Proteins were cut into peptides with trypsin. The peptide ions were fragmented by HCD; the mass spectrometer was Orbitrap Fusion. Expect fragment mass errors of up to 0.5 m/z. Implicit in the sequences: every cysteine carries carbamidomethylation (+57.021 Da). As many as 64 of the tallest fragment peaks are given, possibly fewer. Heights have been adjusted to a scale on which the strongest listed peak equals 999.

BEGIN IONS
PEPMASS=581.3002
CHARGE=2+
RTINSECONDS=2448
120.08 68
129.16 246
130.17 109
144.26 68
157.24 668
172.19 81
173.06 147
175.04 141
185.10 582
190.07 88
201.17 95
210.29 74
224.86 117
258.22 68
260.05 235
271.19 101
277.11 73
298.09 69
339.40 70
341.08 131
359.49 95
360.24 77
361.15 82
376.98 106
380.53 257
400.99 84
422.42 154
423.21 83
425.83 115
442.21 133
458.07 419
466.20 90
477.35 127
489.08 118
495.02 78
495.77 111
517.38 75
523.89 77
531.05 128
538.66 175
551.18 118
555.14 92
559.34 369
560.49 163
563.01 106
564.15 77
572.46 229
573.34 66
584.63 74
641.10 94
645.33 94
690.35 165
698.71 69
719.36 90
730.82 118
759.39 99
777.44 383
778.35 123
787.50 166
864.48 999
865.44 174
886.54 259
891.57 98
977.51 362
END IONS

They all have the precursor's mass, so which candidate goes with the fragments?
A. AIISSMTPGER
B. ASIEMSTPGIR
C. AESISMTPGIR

The answer is AIISSMTPGER, option A. How many b and y ions does each candidate match? 11 for A, 3 for B and 4 for C.

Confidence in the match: 0.99
Annotation: a(2) 157.24, y(1) 175.04, b(2) 185.10, b(3) 298.09, y(3) 361.15, y(4) 458.07, y(5) 559.34, y(5) iso1 560.49, parent-H2O++ 572.46, y(6) 690.35, y(7)-H2O 759.39, y(7) 777.44, y(7) iso1 778.35, y(8) 864.48, y(8) iso1 865.44, y(9) 977.51